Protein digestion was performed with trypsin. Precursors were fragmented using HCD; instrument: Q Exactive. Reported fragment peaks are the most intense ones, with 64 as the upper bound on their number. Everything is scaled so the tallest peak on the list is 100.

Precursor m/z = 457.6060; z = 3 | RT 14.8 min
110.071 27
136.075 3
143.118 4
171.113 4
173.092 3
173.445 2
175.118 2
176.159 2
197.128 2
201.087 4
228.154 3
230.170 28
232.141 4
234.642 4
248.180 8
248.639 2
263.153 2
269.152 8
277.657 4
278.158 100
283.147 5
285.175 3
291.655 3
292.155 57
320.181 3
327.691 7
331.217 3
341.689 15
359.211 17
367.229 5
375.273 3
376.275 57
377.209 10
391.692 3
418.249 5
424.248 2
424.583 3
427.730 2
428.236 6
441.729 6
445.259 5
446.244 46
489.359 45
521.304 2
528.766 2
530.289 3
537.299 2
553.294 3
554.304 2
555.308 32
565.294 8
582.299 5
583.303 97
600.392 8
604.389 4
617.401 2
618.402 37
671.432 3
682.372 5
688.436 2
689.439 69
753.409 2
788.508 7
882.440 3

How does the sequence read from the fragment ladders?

The precursor appears at m/z 457.6060 with charge 3+; its neutral mass is 1369.796 Da.

y ladder, starting at 19.018 for water plus a proton, read from the C-terminus:
y1 376.275: +357.257 = K(+229.16)
y2 489.359: +113.084 = L/I
y3 618.402: +129.043 = E
y4 689.439: +71.037 = A
y5 788.508: +99.069 = V
From the last y ion to the intact peptide (MH+): 582.30 = an unassigned stretch

b series, read from the N-terminus, beginning at a proton (1.007):
b1 359.211: +358.204 = E with the terminal +229.16
b2 446.244: +87.033 = S
b3 583.303: +137.059 = H
b4 682.372: +99.069 = V
b5 753.409: +71.037 = A
The gap from the last b ion to the whole peptide (MH+, less water) is 599.38, which corresponds to an unassigned stretch

The sequence assigned to this spectrum is [+229.1629]-ESHVAEIK[+229.1629], and its computed mass is 1369.797 Da. The masses do not tell L from I, so that choice is not read from the ladders.

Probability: 99%
Interpreted peaks: {"376.275": "y1 +K[+229.1629]", "489.359": "y2 +I", "618.402": "y3 +E", "689.439": "y4 +A", "788.508": "y5 +V", "359.211": "b1 +[+229.1629]-E", "446.244": "b2 +S", "583.303": "b3 +H", "292.155": "b3^2", "682.372": "b4 +V", "341.689": "b4^2", "753.409": "b5 +A", "377.209": "b5^2", "441.729": "b6^2 +E", "600.392": "y3-H2O", "671.432": "y4-H2O", "428.236": "b2-H2O", "565.294": "b3-H2O", "283.147": "b3-H2O^2", "331.217": "a1", "418.249": "a2", "555.308": "a3", "143.118": "internal-VA-CO", "171.113": "internal-VA", "173.092": "internal-AE-CO", "201.087": "internal-AE", "110.071": "imm. H", "230.170": "cleaved tag"}